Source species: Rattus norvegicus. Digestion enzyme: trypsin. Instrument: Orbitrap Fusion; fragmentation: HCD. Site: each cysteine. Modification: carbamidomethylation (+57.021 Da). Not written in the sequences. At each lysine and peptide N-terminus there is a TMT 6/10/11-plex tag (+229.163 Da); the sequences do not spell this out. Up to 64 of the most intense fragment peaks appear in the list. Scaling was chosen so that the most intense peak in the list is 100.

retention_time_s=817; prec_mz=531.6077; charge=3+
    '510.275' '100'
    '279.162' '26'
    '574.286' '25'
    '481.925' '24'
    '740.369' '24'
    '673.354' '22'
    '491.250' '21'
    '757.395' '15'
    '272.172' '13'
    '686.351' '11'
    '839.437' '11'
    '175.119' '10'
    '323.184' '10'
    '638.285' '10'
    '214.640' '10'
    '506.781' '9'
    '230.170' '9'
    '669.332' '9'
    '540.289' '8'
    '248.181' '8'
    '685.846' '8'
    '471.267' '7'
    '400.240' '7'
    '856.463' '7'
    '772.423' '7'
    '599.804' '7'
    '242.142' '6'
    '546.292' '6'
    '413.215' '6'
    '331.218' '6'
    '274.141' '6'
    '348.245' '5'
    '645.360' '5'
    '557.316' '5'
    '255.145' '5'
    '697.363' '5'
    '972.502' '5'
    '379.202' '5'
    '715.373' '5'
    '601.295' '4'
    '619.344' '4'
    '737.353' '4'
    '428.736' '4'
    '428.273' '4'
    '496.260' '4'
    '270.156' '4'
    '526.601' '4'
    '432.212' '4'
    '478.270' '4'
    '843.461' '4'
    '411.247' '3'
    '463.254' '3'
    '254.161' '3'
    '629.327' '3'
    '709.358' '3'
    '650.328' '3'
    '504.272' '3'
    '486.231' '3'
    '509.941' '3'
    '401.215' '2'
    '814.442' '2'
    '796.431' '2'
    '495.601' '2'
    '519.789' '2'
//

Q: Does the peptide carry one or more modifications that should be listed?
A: Yes. Present: oxidation on M3.

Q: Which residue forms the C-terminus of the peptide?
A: The residue is arginine (R).

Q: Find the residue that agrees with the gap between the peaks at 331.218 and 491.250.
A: The spacing of 160.032 matches cysteine (C) with carbamidomethylation, whose residue mass is 160.031.

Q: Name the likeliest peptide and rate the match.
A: TCM[Oxidation]VVAEERPR
Probability correct: 0.99

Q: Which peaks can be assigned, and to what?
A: 175.119 y1 +R, 272.172 y2 +P, 428.273 y3 +R, 214.640 y3++, 557.316 y4 +E, 279.162 y4++, 757.395 y6 +AE, 379.202 y6++, 856.463 y7 +V, 428.736 y7++, 478.270 y8++ +V, 331.218 b1 +T, 491.250 b2 +C, 638.285 b3 +M[Oxidation], 737.353 b4 +V, 254.161 y2-H2O, 255.145 y2-NH3, 411.247 y3-NH3, 540.289 y4-NH3, 270.156 y4-H2O++, 669.332 y5-NH3, 740.369 y6-NH3, 839.437 y7-NH3, 574.286 b3-CH4SO, 673.354 b4-CH4SO, 772.423 b5-CH4SO, 843.461 b6-CH4SO, 972.502 b7-CH4SO, 463.254 a2, 709.358 a4, 510.275 prec-CH4SO+++, 486.231 internal-AEER, 230.170 whole tag

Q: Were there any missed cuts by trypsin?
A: No site was missed.

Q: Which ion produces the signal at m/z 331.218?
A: Ion: b1. m/z: 331.218. Corresponds to the first residue (T), charge 1+.